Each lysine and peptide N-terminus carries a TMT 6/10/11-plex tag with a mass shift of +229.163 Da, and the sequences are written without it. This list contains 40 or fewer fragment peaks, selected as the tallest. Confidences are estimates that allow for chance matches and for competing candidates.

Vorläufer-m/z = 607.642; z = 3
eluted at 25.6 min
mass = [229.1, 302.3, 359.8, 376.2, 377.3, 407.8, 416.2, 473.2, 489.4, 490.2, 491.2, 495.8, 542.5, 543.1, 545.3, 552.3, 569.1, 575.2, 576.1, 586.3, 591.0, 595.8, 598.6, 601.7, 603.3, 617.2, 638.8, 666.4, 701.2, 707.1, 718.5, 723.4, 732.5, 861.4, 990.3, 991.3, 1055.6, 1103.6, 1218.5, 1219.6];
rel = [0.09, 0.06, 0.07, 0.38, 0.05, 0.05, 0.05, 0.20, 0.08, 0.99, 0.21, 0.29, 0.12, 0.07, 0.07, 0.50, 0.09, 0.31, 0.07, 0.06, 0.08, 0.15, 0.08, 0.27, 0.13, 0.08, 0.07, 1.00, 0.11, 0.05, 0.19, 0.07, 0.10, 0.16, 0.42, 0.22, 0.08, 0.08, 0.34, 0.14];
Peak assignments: y1+ (376.2); y2+ (490.2); y3+ (603.3); y3++ (302.3); y4+ (718.5); y4++ (359.8); y5++ (416.2); y7++ (545.3); b3+ (617.2); b5+ (861.4); b6+ (990.3); b6++ (495.8); b7+ (1103.6); b7++ (552.3); b8+ (1218.5); b9++ (666.4); y2-NH3+ (473.2); y3-NH3+ (586.3); y4-NH3+ (701.2); b7-H2O++ (543.1); precursor-H2O+++ (601.7); y1+ iso1 (377.3); y2+ iso1 (491.2); b6+ iso1 (991.3); b8+ iso1 (1219.6)
Possible identities:
  EEEDEELDLNK (99%)
Chemical formula: C71[13C]8H127N15[15N]2O31
Cleavages seen: 8 of 10
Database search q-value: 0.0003
From protein: Wings apart-like protein homolog (WAPL, Q7Z5K2)
Residues: 1097-1107
Neutral mass: 1819.904 Da
Order not fixed by the main ion series: E1-E3

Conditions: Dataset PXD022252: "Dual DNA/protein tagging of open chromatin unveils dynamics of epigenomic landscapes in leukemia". Sample source (organism): Homo sapiens. Sample details: material: nuclear lysate; extract: streptavidin enrichment of biotin-tagged chromatin proteins. For digestion, trypsin was used. Spectra from LTQ Orbitrap, fragmentation method CID. MS2 resolution: low (0.5 m/z tolerance).